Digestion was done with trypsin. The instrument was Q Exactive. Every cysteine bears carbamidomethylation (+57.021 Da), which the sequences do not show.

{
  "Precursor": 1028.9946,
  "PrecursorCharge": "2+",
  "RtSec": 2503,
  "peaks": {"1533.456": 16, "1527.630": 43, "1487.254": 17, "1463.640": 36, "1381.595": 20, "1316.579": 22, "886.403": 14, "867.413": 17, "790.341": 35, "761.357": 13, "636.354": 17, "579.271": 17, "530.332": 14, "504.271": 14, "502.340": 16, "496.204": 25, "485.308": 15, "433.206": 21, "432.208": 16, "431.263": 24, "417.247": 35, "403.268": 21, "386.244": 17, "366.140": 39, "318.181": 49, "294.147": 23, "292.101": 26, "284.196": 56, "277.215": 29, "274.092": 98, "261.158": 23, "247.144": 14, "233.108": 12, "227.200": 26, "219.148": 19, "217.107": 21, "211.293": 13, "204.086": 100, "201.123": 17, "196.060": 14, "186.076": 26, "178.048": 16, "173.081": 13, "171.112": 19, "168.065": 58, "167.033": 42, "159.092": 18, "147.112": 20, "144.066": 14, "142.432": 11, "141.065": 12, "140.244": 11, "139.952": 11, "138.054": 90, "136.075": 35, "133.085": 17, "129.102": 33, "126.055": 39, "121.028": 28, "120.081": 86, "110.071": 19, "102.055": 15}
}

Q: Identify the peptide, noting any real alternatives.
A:
#1 LGLFVFSQEM(ox)VFFSDM(ox)K, secure

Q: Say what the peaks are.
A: 120.08 -> Imm-F, 284.20 -> b3+, 318.18 -> internal-GLF, 1527.63 -> y12+, 1463.64 -> y12-CH4SO+, 790.34 -> y6+, 417.25 -> internal-GLFV, 129.10 -> y1-H2O+, 496.20 -> y4+, 431.26 -> b4+, 294.15 -> y2+, 1316.58 -> y11-CH4SO+, 403.27 -> a4+, 147.11 -> y1+, 171.11 -> b2+, 579.27 -> y5-CH4SO+, 432.21 -> y4-CH4SO+, 502.34 -> a5+, 102.06 -> Imm-E, 530.33 -> b5+

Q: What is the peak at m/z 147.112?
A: That's y1+ at m/z 147.112, in other words the last residue (K), charge 1+.